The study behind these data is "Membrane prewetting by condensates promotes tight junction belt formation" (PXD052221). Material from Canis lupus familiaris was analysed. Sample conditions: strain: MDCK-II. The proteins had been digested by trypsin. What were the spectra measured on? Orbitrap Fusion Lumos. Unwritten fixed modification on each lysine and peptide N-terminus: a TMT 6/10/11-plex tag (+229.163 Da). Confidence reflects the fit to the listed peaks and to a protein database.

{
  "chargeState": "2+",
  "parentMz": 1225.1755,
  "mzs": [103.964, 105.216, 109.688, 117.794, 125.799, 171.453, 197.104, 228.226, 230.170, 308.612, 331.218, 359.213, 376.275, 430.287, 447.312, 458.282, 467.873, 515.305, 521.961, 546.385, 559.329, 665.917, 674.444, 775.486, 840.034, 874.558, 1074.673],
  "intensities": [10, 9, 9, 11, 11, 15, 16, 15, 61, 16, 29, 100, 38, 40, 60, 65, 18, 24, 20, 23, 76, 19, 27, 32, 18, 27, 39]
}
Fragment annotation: {"230.170": "intact tag", "331.218": "a1", "359.213": "b1", "376.275": "y1", "430.287": "a2", "447.312": "y2", "458.282": "b2", "546.385": "y3", "559.329": "b3", "674.444": "y4", "775.486": "y5", "874.558": "y6", "1074.673": "y8"}
Possible sequences:
- EVTPSESSESISLVTQVAK, probability 0.99
Mods: only the fixed ones
Elemental formula: C100[13C]8H183N23[15N]2O38
Calculated mass: 2448.3365 Da
Precursor error: -0.0 ppm
Intensity explained: 75%
Backbone bonds with an ion: 10 of 18
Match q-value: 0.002
From protein: BSD domain containing 1 (BSDC1, A0A8C0TA78)
Location: 287-305
Protein's organism: Canis lupus
Observed mass: 2448.336 Da
Residues whose order the peaks leave open: P4-I11, S12-L13